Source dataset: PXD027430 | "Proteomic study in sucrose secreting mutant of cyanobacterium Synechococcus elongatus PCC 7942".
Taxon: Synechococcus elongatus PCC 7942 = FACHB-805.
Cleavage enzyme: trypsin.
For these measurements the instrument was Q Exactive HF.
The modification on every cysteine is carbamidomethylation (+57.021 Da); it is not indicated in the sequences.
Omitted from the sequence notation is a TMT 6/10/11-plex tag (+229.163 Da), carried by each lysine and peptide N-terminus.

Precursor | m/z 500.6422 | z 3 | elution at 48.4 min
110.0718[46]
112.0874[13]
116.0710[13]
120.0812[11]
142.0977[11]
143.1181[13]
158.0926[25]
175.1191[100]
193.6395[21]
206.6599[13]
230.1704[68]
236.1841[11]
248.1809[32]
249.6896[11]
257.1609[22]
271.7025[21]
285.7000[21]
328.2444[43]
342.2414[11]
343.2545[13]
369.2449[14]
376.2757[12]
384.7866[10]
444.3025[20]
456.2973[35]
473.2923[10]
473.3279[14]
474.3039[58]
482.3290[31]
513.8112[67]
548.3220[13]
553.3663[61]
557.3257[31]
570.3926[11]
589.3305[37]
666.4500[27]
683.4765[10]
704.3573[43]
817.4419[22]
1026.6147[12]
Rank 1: RIAIIDDSIVR
Probability: 99%
Also possible: none in contention
Molecular formula: C63[13C]4H119N18[15N]O19
Monoisotopic mass: 1498.9034 Da
Error: +0.9 ppm
Intensity explained: 70%
Bond coverage: 8 of 10
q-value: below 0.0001
Protein match: Amidophosphoribosyltransferase (purF, Q55038)
Residues: 372-382
Neutral mass: 1498.905 Da
What each peak is: 112.0874 [imm(R-NH3)], 158.0926 [y1-NH3], 175.1191 [y1], 193.6395 [b1(2+)], 230.1704 [cleaved tag], 257.1609 [y2-NH3], 285.7000 [b3(2+)], 342.2414 [b4(2+)], 456.2973 [b6(2+)], 474.3039 [y4], 482.3290 [b2-NH3], 513.8112 [b7(2+)], 548.3220 [b8-H2O(2+)], 553.3663 [b3-NH3], 557.3257 [b8(2+)], 570.3926 [b3], 589.3305 [y5], 666.4500 [b4-NH3], 683.4765 [b4], 704.3573 [y6], 817.4419 [y7], 1026.6147 [b7]